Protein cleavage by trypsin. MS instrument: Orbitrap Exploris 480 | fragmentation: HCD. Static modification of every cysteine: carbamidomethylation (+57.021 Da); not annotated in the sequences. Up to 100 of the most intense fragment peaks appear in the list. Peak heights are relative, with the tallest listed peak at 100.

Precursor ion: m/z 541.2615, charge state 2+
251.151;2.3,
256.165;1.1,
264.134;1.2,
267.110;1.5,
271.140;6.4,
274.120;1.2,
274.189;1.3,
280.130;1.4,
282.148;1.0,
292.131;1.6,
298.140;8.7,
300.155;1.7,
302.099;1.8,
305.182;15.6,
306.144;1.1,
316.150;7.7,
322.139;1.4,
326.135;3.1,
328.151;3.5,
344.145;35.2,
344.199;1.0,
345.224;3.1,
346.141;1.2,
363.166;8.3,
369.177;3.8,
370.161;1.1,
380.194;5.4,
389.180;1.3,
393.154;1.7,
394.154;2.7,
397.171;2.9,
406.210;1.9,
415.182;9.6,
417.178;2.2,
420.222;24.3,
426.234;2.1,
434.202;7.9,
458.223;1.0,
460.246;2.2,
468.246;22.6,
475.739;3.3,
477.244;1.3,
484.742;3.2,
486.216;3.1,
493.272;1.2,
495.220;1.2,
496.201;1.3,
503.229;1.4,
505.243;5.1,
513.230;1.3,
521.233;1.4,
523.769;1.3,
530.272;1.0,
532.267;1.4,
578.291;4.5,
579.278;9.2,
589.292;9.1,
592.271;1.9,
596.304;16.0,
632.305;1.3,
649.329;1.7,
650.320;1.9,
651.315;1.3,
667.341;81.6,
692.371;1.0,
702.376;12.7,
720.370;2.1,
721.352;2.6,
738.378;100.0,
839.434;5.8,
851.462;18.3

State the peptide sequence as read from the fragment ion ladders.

Precursor neutral mass is 1080.508 Da (m/z 541.2615, charge state 2+).

The y series is read from the C-terminus and starts from water plus a proton (19.018):
y(n) 305.182: +286.164 = a gap, left open
y(n) 468.246: +163.064 = Y
y(n) 596.304: +128.058 = Q
y(n) 667.341: +71.037 = A
y(n) 738.378: +71.037 = A
y(n) 851.462: +113.084 = L/I
Whole peptide (MH+) minus the last y ion: 230.05 = possibly D + D

b ions: N-terminus first, starting mass one proton (1.007):
b(n) 344.145: +343.138 = a gap, left open
b(n) 415.182: +71.037 = A
b(n) 486.216: +71.034 = A

The steps fix [230.05 Da]LAAQY[286.164 Da], where a mass stands for residues that they leave open. L stands for leucine or isoleucine, which have the same mass.

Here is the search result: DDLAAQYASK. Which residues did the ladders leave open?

230.05 = DD (calculated 230.054)
286.164 = ASK (calculated 286.164)
The peptide's calculated mass is 1080.509 Da.

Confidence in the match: 0.99
Explained peaks: 256.165: int. LAA | 264.134: int. QY-CO | 271.140: int. AAQ | 292.131: int. QY | 300.155: int. DLA | 305.182: y3+ | 316.150: a3+ | 322.139: int. YAS | 326.135: b3-H2O+ | 344.145: b3+ | 363.166: int. AQY | 397.171: b4-H2O+ | 415.182: b4+ | 426.234: y8++ | 434.202: int. AAQY | 458.223: a5+ | 468.246: y4+ | 486.216: b5+ | 578.291: y5-H2O+ | 579.278: y5-NH3+ | 596.304: y5+ | 649.329: y6-H2O+ | 650.320: y6-NH3+ | 667.341: y6+ | 720.370: y7-H2O+ | 721.352: y7-NH3+ | 738.378: y7+ | 851.462: y8+
Likely also present: LEHLEDAVR/2 at m/z 541.28, with 274.189: y2+ | 345.224: y3+ | 380.194: b3+ | 589.292: y5+ | 702.376: y6+ | 839.434: y7+